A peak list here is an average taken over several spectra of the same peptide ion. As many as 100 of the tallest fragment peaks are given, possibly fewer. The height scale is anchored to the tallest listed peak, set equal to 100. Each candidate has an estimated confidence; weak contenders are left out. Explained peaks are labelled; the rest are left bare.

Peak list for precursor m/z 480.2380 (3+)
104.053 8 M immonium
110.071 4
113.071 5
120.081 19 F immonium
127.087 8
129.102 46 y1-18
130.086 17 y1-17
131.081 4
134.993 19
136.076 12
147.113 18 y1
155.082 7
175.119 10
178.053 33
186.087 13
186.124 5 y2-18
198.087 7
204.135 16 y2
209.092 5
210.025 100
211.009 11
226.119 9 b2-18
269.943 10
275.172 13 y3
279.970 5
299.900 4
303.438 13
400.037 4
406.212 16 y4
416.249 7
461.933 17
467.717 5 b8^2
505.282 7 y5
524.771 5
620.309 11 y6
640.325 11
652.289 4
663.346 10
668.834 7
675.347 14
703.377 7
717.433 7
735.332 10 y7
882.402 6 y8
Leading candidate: DKNKAFDDVMAGK [secure]
Chemical formula: C61H99N17O21S
Theoretical neutral mass: 1437.6922 Da
Share of listed intensity explained: 36%
Source protein: Thiol:disulfide interchange protein DsbC (dsbC, P0AEG6)
Order not fixed by the main ion series: D1-A5

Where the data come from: The sample originates from Escherichia coli. Fragmented by HCD.